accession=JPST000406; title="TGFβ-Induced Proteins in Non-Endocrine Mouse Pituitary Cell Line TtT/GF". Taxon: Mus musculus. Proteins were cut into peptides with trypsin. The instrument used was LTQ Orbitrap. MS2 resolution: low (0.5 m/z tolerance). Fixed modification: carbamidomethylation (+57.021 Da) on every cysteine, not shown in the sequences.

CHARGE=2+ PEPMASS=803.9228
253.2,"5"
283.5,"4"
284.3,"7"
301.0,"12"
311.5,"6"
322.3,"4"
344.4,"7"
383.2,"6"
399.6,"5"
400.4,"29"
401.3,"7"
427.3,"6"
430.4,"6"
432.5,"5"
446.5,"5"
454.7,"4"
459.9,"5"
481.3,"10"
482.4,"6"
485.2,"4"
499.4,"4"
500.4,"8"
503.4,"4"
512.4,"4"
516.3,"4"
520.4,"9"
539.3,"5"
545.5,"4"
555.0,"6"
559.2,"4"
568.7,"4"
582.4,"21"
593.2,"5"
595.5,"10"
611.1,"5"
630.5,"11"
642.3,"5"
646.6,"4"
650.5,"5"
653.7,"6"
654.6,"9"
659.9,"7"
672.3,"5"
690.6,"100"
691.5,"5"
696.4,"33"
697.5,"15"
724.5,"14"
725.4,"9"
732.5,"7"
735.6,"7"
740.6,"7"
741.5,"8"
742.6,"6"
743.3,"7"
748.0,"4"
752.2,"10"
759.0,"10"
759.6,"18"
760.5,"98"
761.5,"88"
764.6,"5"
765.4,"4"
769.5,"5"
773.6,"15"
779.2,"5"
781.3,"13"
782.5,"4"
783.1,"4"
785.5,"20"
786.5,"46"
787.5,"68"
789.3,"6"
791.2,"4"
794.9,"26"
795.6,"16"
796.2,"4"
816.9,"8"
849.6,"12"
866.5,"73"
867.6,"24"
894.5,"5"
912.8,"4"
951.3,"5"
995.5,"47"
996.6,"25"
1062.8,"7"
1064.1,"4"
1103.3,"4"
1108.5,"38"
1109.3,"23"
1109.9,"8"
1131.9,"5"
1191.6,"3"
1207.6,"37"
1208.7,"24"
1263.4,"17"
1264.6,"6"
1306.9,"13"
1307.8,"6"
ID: NWVVLEGLNTHYR[Label:13C(6)] [99%]
Mods: a heavy SILAC label on R13
Calculated monoisotopic mass: 1605.8359 Da
Error: -3.0 ppm
Matched intensity: 41%
Protein: Large ribosomal subunit protein uL24m (Mrpl24, Q9CQ06)
Residues: 84-96
Residues the ladder does not order: N1-W2, G7-L8, T10-H11, Y12-R13
Peaks accounted for:
866.5	y7
995.5	y8
1108.5	y9
1207.6	y10
696.4	y5
400.4	b3
794.9	precursor-18^2
996.6	y8 isotope
867.6	y7 isotope
1208.7	y10 isotope
1109.3	y9 isotope
582.4	y4
1263.4	b11
697.5	y5 isotope
724.5	b6-17
1306.9	y11
781.3	b7-17
301.0	b2
595.5	b5-17 or y10-18^2
481.3	y3 or b4-18
725.4	b6-17 isotope
741.5	b6
401.3	b3 isotope
344.4	y2
1307.8	y11 isotope
1264.6	b11 isotope
383.2	b3-17
894.5	b8-17
499.4	b4
782.5	b7-17 isotope